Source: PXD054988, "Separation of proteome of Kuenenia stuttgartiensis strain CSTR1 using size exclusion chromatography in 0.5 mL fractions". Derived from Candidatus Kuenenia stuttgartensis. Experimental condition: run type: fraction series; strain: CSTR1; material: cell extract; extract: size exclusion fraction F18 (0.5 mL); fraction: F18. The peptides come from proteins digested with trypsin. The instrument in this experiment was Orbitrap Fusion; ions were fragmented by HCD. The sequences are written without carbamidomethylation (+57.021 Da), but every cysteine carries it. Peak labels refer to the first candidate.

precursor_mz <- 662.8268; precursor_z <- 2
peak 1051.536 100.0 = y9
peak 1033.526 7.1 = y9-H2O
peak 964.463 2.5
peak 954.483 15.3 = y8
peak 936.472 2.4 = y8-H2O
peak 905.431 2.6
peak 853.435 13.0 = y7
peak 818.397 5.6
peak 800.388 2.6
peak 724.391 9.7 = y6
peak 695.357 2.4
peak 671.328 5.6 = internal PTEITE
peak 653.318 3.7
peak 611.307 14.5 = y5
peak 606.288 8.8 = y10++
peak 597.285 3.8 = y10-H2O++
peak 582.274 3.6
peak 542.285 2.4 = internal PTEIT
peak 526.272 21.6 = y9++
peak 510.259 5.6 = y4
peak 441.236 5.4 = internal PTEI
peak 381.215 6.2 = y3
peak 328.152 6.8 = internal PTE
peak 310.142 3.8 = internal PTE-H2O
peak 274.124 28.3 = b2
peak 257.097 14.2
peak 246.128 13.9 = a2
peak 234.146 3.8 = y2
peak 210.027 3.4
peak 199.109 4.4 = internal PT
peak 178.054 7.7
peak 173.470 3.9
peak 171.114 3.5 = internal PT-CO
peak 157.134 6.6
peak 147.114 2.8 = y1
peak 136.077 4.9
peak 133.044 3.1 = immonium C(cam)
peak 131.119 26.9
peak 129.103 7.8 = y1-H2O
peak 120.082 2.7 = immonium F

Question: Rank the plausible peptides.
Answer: ICPTEITEFSK
Match probability: 0.99
Lower-ranked matches: none close

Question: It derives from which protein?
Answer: Alkyl hydroperoxide reductase C (kustc0541, Q1PVM6, Kuenenia stuttgartiensis), residues 51 to 61; the same sequence is also encoded elsewhere (other genes: 2).

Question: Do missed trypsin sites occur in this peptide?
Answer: There are none.